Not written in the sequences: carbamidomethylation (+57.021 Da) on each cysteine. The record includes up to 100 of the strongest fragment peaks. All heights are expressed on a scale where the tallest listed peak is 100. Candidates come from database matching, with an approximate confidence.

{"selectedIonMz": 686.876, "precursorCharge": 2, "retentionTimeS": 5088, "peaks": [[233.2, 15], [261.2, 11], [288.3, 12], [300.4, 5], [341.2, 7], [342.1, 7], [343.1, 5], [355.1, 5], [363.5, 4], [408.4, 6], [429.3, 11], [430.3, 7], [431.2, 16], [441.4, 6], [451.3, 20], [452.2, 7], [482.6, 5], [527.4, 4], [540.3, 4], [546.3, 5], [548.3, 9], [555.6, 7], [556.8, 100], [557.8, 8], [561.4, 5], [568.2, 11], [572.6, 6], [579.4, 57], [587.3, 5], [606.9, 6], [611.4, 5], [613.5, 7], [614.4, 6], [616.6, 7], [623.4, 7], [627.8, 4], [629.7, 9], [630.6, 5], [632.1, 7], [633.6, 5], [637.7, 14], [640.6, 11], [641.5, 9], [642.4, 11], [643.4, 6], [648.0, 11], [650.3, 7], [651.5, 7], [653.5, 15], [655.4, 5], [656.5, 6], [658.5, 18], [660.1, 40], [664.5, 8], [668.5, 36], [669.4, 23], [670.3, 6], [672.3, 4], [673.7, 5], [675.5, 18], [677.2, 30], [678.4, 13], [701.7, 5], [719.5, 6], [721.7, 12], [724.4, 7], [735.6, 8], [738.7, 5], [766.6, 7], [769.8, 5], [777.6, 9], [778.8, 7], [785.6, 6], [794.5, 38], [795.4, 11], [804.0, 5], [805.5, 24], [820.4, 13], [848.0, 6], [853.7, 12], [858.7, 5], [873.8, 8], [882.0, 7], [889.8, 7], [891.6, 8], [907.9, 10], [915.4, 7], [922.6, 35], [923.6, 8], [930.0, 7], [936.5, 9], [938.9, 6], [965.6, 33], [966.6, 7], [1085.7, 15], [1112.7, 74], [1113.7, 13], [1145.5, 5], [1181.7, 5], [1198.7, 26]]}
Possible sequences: {"FIFCLIQYLR": 0.99}
Modifications: only the fixed ones
Elemental formula: C67H101N15O14S
Explained intensity: 46%
Cleavages seen: 8 of 9
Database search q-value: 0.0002
Protein match: E3 ubiquitin-protein ligase UBR3 (Ubr3, Q5U430)
Organism: Mus musculus
Observed mass: 1371.737 Da
Order not shown by the fragments: none
Annotation: [(233.2, "a(2)"), (261.2, "b(2)"), (288.3, "y(2)"), (408.4, "b(3)"), (451.3, "y(3)"), (452.2, "y(3) isotope"), (540.3, "a(4)"), (556.8, "y(8)++"), (561.4, "y(4)-H2O"), (568.2, "b(4)"), (579.4, "y(4)"), (613.5, "y(9)++"), (675.5, "y(5)-NH3"), (766.6, "a(6)"), (794.5, "b(6)"), (795.4, "b(6) isotope"), (805.5, "y(6)"), (922.6, "b(7)"), (923.6, "b(7) isotope"), (965.6, "y(7)"), (966.6, "y(7) isotope"), (1085.7, "b(8)"), (1112.7, "y(8)"), (1113.7, "y(8) isotope"), (1181.7, "b(9)-NH3"), (1198.7, "b(9)")]

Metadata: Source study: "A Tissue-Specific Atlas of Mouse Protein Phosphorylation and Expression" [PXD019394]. Organism: Mus musculus. Experimental condition: run type: fraction series; material: brain; extract: whole proteome, in-gel tryptic digest; fraction: 3. The enzyme used for digestion was trypsin. The mass spectrometer used was LTQ Orbitrap, with CID as the fragmentation method. Expect fragment mass errors of up to 0.5 m/z.